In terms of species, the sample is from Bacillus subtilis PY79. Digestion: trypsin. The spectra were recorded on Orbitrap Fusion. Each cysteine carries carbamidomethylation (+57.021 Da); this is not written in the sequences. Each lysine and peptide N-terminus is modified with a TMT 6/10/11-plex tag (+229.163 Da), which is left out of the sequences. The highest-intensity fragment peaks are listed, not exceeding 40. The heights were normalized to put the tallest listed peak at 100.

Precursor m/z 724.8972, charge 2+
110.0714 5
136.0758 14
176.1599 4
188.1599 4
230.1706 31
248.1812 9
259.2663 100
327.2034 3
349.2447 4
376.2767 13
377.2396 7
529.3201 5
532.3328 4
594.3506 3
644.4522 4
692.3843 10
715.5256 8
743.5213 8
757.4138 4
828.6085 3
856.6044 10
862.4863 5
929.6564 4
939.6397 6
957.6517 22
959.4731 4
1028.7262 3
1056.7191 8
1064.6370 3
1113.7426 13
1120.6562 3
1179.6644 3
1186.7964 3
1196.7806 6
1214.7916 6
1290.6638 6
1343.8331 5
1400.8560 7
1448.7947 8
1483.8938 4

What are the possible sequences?
1. FISDYSMK (prob. 99%)

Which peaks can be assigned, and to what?
376.2767	y1
594.3506	y3
757.4138	y4
959.4731	y6
377.2396	b1
692.3843	b4
349.2447	a1
1448.7947	prec
136.0758	Y immonium
230.1706	cleaved tag
Apparently also in the isolation window: KGVLTVGTEGTYEPFTYHDKDTDK, charge 5, m/z 724.39; its peaks: b2 644.4522, b3 743.5213, b4 856.6044, b5 957.6517, b6 1056.7191, y5 1064.6370, b7 1113.7426, y6 1179.6644, b8 1214.7916, b9 1343.8331, b10 1400.8560